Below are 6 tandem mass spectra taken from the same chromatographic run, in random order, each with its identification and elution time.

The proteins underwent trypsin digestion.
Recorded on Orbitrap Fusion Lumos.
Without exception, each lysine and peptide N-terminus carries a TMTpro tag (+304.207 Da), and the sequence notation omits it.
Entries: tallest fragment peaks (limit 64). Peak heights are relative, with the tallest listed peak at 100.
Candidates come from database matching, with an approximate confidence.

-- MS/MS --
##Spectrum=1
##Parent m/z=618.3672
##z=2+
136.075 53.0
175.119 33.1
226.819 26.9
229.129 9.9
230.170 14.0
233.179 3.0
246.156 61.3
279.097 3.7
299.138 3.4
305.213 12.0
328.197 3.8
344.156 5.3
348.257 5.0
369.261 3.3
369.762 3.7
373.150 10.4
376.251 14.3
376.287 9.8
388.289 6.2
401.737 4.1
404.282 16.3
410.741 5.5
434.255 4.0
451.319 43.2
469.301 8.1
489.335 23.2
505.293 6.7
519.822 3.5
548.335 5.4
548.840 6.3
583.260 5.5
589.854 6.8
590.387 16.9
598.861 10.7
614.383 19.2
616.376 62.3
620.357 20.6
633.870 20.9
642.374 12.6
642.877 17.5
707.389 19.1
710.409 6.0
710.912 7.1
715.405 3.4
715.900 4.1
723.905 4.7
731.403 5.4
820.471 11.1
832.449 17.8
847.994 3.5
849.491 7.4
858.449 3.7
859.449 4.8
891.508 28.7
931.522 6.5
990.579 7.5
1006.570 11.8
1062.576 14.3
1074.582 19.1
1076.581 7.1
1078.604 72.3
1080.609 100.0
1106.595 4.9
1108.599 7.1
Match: VTDSLAVAR - firm, 99%
Marked peaks: 175.12 [y1], 246.16 [y2], 616.38 [y6], 731.40 [y7], 832.45 [y8], 404.28 [b1], 620.36 [b3], 707.39 [b4], 820.47 [b5], 891.51 [b6], 990.58 [b7], 229.13 [y2-17], 328.20 [y3-17], 376.29 [a1], 305.21 [intact tag]
Elution time: 53.4 minutes

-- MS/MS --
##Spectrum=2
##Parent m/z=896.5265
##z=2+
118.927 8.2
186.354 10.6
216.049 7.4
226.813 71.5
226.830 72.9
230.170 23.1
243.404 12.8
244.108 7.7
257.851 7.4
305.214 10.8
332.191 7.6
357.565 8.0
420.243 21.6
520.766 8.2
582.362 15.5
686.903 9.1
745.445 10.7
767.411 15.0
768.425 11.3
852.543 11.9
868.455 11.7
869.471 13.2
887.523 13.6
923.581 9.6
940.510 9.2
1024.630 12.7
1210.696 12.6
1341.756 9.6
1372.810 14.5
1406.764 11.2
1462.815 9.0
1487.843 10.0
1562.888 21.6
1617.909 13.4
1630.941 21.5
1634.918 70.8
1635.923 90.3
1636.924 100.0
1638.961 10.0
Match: DKATGEMK - firm, 99%
Marked peaks: 582.36 [y2], 768.43 [y4], 869.47 [y5], 940.51 [y6], 1372.81 [y7], 686.90 [y7^2], 420.24 [b1], 852.54 [b2], 923.58 [b3], 1024.63 [b4], 1210.70 [b6], 887.52 [precursor-18^2], 305.21 [intact tag]
Elution time: 42.9 minutes

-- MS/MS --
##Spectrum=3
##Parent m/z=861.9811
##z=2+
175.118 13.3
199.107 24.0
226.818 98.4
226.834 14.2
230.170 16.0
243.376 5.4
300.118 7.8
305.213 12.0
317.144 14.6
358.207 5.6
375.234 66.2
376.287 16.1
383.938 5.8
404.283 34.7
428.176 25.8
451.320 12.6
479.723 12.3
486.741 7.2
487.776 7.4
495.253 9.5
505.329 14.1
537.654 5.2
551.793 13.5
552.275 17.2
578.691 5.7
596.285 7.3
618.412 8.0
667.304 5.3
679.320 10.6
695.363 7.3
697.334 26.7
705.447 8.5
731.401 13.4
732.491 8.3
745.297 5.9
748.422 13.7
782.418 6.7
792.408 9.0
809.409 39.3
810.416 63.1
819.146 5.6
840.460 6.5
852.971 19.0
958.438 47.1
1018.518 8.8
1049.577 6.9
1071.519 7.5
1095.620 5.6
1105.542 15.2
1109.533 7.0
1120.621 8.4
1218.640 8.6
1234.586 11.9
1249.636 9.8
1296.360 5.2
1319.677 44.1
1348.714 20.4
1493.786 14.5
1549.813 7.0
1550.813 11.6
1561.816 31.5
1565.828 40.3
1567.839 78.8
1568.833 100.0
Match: VTLSGTEGALDSLR - firm, 99%
Marked peaks: 175.12 [y1], 375.23 [y3], 731.40 [y7], 1018.52 [y10], 1105.54 [y11], 1218.64 [y12], 1319.68 [y13], 404.28 [b1], 505.33 [b2], 618.41 [b3], 705.45 [b4], 1049.58 [b8], 1120.62 [b9], 1348.71 [b11], 358.21 [y3-17], 376.29 [a1], 852.97 [precursor-18^2], 305.21 [intact tag]
Elution time: 72.7 minutes

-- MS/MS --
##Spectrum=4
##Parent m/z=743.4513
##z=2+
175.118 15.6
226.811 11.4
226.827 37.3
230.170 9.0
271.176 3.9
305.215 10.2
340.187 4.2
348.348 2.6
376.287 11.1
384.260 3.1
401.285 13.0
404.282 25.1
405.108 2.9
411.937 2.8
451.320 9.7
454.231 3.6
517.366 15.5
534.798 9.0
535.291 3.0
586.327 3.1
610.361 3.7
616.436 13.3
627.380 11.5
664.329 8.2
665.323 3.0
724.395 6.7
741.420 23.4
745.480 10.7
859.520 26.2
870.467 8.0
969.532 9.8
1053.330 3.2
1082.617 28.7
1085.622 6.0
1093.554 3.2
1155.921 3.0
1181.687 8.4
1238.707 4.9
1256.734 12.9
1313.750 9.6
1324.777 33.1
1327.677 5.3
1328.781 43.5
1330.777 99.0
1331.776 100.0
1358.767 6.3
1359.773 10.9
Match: VLVENPELIR - firm, 99%
Marked peaks: 175.12 [y1], 401.29 [y3], 627.38 [y5], 741.42 [y6], 870.47 [y7], 969.53 [y8], 1082.62 [y9], 404.28 [b1], 517.37 [b2], 616.44 [b3], 745.48 [b4], 859.52 [b5], 1085.62 [b7], 271.18 [y2-17], 384.26 [y3-17], 610.36 [y5-17], 724.40 [y6-17], 1181.69 [b8-17], 376.29 [a1], 340.19 [int(PEL)], 454.23 [int(NPEL)], 305.22 [intact tag]
Elution time: 71.0 minutes

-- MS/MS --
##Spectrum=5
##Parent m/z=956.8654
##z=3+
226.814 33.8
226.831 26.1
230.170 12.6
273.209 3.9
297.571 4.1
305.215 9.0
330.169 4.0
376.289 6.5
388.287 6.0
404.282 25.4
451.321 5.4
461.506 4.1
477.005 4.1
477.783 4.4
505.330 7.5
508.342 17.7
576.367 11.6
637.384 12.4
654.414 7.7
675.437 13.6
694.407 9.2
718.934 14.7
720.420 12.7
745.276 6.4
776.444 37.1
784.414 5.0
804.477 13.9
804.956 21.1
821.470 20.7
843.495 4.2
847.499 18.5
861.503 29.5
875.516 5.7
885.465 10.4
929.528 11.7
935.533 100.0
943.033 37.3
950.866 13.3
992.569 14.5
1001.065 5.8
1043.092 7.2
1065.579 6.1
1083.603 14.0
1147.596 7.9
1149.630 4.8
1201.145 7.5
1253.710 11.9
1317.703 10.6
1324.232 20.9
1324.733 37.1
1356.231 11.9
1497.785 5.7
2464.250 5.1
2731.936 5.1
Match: VTAVEAKEDGIYVTM[Oxidation]EGK - firm, 99%
Marked peaks: 451.32 [y1], 508.34 [y2], 637.38 [y3], 784.41 [y4], 885.47 [y5], 1147.60 [y7], 1317.70 [y9], 404.28 [b1], 505.33 [b2], 576.37 [b3], 675.44 [b4], 804.48 [b5], 875.52 [b6], 654.41 [b7^2], 718.93 [b8^2], 776.44 [b9^2], 804.96 [b10^2], 861.50 [b11^2], 943.03 [b12^2], 992.57 [b13^2], 1043.09 [b14^2], 720.42 [y4-64], 821.47 [y5-64], 1083.60 [y7-64], 1253.71 [y9-64], 1497.79 [y11-64], 376.29 [a1], 935.53 [precursor-64^3], 950.87 [precursor-18^3], 305.22 [intact tag]
Elution time: 67.1 minutes

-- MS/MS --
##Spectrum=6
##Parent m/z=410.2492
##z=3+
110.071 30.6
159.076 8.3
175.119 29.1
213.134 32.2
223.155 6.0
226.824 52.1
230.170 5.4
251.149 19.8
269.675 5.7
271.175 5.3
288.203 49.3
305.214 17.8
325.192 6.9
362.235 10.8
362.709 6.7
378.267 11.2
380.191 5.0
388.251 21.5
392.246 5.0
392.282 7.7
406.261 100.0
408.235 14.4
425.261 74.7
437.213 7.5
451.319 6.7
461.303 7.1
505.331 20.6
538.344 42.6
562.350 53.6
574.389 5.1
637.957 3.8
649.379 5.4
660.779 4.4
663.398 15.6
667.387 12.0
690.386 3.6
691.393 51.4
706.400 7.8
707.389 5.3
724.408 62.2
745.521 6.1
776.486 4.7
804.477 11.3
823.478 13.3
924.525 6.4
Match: TVGELHLR - firm, 99%
Marked peaks: 175.12 [y1], 288.20 [y2], 425.26 [y3], 213.13 [y3^2], 538.34 [y4], 269.68 [y4^2], 667.39 [y5], 724.41 [y6], 362.71 [y6^2], 823.48 [y7], 406.26 [b1], 505.33 [b2], 562.35 [b3], 691.39 [b4], 804.48 [b5], 271.18 [y2-17], 408.24 [y3-17], 649.38 [y5-18], 325.19 [y5-18^2], 706.40 [y6-18], 707.39 [y6-17], 378.27 [a1], 663.40 [a4], 776.49 [a5], 223.16 [int(LH-28)], 251.15 [int(LH)], 380.19 [int(ELH)], 437.21 [int(GELH)], 110.07 [imm H], 305.21 [intact tag]
Elution time: 50.9 minutes